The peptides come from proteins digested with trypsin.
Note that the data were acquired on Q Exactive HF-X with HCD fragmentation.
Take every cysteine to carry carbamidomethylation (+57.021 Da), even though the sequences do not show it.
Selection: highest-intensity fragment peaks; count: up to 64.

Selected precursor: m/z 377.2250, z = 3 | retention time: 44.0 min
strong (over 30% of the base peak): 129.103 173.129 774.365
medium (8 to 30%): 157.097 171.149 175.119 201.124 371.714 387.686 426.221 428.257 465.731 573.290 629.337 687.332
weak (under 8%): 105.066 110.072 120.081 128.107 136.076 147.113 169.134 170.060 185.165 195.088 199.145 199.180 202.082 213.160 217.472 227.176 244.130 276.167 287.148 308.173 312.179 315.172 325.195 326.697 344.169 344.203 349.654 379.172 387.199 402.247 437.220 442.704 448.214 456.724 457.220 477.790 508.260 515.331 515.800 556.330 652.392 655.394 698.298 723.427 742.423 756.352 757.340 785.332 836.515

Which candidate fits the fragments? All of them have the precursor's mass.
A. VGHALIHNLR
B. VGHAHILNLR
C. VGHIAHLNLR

Candidate C. In terms of matched b and y ions, the counts are 7 for A, 7 for B and 10 for C.

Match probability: 99%
Annotation: 129.10 -> a2, 157.10 -> b2, 175.12 -> y1, 110.07 -> imm H, 325.20 -> y8(3+), 723.43 -> y6, 515.33 -> y4, 515.80 -> y9(2+), 402.25 -> y3, 344.20 -> y9(3+), 308.17 -> b6(2+), 836.52 -> y7, 652.39 -> y5, 326.70 -> y5(2+)